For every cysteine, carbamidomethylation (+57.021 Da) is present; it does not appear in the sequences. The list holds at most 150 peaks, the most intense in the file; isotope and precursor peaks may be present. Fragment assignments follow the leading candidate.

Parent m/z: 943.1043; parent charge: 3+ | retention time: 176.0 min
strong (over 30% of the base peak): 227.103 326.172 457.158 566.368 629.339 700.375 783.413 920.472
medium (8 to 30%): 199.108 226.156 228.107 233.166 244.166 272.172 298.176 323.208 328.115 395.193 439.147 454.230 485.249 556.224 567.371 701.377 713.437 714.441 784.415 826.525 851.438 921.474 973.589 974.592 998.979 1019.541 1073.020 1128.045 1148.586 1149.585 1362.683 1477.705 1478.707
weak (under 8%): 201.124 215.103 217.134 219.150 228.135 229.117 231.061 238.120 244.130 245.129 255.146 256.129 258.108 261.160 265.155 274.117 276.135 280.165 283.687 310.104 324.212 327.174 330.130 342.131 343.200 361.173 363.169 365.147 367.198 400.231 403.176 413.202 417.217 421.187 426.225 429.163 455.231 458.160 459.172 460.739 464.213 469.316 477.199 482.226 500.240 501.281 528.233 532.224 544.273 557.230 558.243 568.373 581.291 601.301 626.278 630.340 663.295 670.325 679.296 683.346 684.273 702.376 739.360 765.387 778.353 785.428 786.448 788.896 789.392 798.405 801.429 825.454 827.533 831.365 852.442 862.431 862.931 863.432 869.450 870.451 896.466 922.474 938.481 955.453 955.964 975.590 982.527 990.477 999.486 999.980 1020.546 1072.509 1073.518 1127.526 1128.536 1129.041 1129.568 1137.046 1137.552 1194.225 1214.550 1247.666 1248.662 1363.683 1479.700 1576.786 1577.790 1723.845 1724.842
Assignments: none made
Call: no peptide assigned
Neutral mass: 2826.291 Da

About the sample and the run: Peptides were generated by digestion with trypsin. Mass spectrometer: Q Exactive HF. Fragmentation method: HCD.